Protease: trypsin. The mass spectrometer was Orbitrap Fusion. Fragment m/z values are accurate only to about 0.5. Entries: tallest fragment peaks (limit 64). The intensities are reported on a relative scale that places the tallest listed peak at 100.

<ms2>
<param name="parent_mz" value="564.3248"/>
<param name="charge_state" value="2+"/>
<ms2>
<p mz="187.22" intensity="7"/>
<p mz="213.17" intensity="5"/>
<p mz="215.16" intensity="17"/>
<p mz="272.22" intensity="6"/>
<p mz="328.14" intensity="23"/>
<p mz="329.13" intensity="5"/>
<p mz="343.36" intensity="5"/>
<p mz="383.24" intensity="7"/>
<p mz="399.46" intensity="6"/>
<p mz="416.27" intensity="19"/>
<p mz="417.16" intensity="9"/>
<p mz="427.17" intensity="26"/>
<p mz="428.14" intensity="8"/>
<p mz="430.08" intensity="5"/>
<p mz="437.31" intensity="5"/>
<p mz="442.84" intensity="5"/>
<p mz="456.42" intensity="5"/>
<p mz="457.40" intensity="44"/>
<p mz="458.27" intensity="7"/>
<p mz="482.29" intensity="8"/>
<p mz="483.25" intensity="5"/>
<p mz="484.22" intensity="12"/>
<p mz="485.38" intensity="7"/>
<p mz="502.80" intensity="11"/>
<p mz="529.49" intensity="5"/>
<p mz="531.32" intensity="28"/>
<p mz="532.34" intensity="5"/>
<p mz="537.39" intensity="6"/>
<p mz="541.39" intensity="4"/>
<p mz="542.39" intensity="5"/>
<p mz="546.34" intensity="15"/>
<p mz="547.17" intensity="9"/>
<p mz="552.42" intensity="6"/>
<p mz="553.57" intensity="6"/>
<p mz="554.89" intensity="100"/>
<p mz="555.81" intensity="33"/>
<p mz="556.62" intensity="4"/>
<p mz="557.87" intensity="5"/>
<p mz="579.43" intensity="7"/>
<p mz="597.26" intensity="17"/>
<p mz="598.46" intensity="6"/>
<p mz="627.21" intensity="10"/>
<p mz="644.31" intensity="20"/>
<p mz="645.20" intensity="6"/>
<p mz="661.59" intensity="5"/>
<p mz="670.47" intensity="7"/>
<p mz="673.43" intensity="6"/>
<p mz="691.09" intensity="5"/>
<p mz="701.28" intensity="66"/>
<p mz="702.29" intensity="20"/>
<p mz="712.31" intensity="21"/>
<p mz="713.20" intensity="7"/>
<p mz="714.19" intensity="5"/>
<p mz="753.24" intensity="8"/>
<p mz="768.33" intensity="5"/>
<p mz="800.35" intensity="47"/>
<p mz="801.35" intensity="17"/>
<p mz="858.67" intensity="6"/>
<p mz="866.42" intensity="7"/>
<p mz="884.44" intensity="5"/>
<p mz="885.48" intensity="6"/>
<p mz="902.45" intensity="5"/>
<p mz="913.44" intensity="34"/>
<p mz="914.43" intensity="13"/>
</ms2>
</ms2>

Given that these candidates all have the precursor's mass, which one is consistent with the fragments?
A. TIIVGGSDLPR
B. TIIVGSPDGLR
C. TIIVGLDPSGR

C, sequence TIIVGLDPSGR. Compare the matched b and y ions: 11 for A, 9 for B and 13 for C.

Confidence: confident
Annotation:
b2	215.16
b3	328.14
y4	416.27
b4	427.17
b4 13C	428.14
y9^2	457.40
b5	484.22
y5	531.32
y5 13C	532.34
parent-18^2	554.89
b6	597.26
b6 13C	598.46
y6-17	627.21
y6	644.31
y6 13C	645.20
y7	701.28
y7 13C	702.29
b7	712.31
b7 13C	713.20
y8	800.35
y8 13C	801.35
y9	913.44
y9 13C	914.43